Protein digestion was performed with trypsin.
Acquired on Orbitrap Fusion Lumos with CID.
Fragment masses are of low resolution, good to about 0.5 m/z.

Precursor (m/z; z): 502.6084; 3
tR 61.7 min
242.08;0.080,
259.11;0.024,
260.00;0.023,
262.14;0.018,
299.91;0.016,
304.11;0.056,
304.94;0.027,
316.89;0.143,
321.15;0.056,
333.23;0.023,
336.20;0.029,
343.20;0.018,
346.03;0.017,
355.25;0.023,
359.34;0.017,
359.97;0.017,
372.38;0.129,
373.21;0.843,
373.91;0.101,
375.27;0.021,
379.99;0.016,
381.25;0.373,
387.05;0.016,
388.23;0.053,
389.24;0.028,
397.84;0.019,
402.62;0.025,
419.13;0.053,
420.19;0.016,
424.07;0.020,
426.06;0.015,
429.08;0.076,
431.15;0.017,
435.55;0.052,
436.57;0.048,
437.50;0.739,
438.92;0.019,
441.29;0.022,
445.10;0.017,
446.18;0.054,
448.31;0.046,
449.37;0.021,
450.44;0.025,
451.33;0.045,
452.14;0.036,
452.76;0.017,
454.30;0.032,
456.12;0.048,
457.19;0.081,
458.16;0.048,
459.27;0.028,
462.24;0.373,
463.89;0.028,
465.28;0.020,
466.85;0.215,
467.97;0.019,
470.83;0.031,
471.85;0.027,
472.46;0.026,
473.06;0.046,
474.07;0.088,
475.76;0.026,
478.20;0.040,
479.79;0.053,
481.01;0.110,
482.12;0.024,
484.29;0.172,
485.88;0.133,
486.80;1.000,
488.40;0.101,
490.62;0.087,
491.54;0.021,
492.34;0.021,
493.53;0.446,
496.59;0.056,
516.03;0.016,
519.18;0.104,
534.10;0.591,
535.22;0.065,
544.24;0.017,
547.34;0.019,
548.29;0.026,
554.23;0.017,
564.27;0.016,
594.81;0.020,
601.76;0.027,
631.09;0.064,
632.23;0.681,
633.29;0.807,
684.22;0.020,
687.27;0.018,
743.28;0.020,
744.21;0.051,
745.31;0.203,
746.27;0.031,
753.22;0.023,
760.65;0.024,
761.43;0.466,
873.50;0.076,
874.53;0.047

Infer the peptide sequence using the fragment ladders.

Precursor (3+) at m/z 502.6084: neutral mass 1504.803 Da.

y fragments, read from the C-terminus, starting with one water and one proton (19.018):
y2 304.11: +285.09 = a gap that fits E + R, or V + W (order open)
y3 419.13: +115.02 = D
y4 534.10: +114.97 = D
y5 633.29: +99.19 = V
y6 761.43: +128.14 = Q
From the last y ion up to MH+: 744.38 = a gap that this step does not resolve

b series | from N-terminus | start H+ (1.007):
b2 519.18: +518.17 = a gap that fits D + V, or L/I + T, after taking off the terminal +304.21 (order open)
b3 632.23: +113.05 = L/I
b4 745.31: +113.08 = L/I
b5 873.50: +128.19 = Q

These singly charged ions give only part of the sequence: [gap 518.17]LLQVDD[gap 285.09]. Read L as L or I.

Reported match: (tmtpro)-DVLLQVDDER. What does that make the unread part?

The gap of 518.17 is (tmtpro)-DV, calculated 518.303.
The gap of 285.09 is ER, calculated 285.144.
Peptide mass: 1504.806 Da (calculated).

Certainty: confident, 99%
Explained peaks:
304.11: y2
316.89: y5++ or b3++
381.25: y6++
419.13: y3
437.50: b5++ or y7++
486.80: b6++
519.18: b2
534.10: y4
535.22: y4 isotope
632.23: b3
633.29: y5
745.31: b4
746.27: b4 isotope
761.43: y6
873.50: b5
874.53: b5 isotope